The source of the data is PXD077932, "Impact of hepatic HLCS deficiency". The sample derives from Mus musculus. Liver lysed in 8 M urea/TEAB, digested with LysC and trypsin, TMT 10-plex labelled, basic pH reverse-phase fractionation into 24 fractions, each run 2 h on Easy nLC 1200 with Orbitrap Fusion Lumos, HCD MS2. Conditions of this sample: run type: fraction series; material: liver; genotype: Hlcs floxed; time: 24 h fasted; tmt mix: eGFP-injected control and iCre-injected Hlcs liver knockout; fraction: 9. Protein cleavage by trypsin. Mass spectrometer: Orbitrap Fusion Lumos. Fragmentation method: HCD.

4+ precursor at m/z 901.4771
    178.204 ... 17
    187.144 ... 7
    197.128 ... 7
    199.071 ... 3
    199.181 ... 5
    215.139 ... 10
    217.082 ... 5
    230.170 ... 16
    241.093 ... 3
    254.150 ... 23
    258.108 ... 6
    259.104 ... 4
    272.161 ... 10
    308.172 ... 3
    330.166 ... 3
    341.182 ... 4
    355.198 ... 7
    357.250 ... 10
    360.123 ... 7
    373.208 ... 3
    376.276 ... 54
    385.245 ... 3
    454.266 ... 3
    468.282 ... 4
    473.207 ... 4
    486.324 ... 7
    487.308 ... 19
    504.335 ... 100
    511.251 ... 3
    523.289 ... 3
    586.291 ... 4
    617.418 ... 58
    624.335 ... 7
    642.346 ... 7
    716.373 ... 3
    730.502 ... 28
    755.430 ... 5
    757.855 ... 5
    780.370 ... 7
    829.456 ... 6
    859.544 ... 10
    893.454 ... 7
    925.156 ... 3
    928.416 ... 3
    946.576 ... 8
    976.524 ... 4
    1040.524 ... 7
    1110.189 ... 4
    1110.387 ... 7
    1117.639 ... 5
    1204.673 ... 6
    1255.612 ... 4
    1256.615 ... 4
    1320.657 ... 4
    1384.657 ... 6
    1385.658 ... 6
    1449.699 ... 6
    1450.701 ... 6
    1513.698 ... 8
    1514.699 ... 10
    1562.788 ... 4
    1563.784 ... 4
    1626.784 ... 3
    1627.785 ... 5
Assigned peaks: 376.276 is y1 | 504.335 is y2 | 617.418 is y3 | 730.502 is y4 | 859.544 is y5 | 946.576 is y6 | 1117.639 is y8 | 1204.673 is y9 | 215.139 is b2 | 272.161 is b3 | 385.245 is b4 | 486.324 is y2-H2O | 487.308 is y2-NH3 | 197.128 is b2-H2O | 254.150 is b3-H2O | 468.282 is b5-H2O | 642.346 is b7-H2O | 755.430 is b8-H2O | 1320.657 is b25-NH3++ | 187.144 is a2 | 357.250 is a4 | 199.071 is SE-H2O internal | 217.082 is SE internal | 241.093 is SGN-H2O internal | 258.108 is QE internal | 259.104 is SGN internal | 308.172 is LGH internal | 330.166 is ELS internal | 360.123 is PDM(ox) internal | 373.208 is TGLT internal | 473.207 is IPDM(ox) internal | 586.291 is PDM(ox)IL internal | 230.170 is whole tag
Putative peptide: LTGLTSSIPDM(ox)ILGHLFSQEELSGNSELIQK(tmt), probability 85%
Molecular formula: C155[13C]4H261N38[15N]O53S | Precursor error: +1.1 ppm | Matched intensity: 72% | Neutral mass: 3601.879 Da